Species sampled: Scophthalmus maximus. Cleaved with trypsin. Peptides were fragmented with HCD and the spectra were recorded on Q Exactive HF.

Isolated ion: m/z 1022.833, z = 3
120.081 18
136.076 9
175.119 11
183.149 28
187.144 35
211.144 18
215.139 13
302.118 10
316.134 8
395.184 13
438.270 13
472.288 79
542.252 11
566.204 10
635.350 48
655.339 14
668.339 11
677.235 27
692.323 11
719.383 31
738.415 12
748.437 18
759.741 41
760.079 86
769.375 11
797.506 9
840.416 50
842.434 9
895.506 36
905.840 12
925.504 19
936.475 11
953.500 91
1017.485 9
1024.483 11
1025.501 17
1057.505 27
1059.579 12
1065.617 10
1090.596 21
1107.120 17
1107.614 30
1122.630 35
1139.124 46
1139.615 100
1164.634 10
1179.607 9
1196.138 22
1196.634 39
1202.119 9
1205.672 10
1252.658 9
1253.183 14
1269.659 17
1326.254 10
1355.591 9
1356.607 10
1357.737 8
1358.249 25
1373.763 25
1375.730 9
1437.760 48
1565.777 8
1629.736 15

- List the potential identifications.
  AWHFLNALPGM(ox)SC(cam)QPAM(ox)GGIFLYPSLR
Confidence in the match: near certain, 99%
Other contenders: none found

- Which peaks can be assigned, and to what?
  120.08	imm(F)
136.08	imm(Y)
175.12	y1
183.15	internal-LP-28
211.14	internal-LP
302.12	internal-PGM(ox)
316.13	internal-PAM(ox)
395.18	b3
472.29	y4
542.25	b4
635.35	y5
655.34	b5
677.24	internal-PGM(ox)SC(cam)Q
719.38	y13^2+
748.44	y6
769.38	b6
840.42	b7
895.51	y7
925.50	a8
936.48	b8-17
953.50	b8
1025.50	y19-64^2+
1057.51	y19^2+
1065.62	y9
1122.63	y10
1205.67	y11-64
1269.66	y11
1373.76	y13-64
1437.76	y13
1629.74	b14

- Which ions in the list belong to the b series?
  b3, b4, b5, b6, b7, b8 and b14.

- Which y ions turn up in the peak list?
  y1, y4, y5, y6, y7, y9, y10, y11, y13 and y19.